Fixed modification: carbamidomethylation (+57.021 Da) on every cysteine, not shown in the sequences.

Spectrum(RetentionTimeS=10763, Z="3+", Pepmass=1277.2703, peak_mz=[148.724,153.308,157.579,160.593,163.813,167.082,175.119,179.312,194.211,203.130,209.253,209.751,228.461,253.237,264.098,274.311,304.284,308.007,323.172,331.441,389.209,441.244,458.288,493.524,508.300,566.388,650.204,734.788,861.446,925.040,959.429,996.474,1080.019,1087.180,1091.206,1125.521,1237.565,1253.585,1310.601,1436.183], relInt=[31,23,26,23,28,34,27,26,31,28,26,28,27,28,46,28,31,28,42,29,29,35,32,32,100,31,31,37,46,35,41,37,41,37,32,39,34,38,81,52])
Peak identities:
* 175.119 = y(1)
* 508.300 = y(4)
* 861.446 = b(9)-98
* 959.429 = b(9)
* 996.474 = y(8)
* 1080.019 = y(19)^2
* 1125.521 = y(9)
* 1253.585 = y(10)
* 1310.601 = y(11)
* 1436.183 = y(26)^2
Peptide candidates:
1. NPS(ph)GPVVDLPSTAQVEPSVTYTSLGQETEEEPHVR, about even, 60%
2. something else, about even, 40%

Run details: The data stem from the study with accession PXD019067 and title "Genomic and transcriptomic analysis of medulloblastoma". The sample originates from Mus musculus. Sample conditions: material: cerebellar neural progenitor cells (primary culture); extract: phosphopeptides. The protease used was trypsin. Analysis was carried out on LTQ Orbitrap Elite.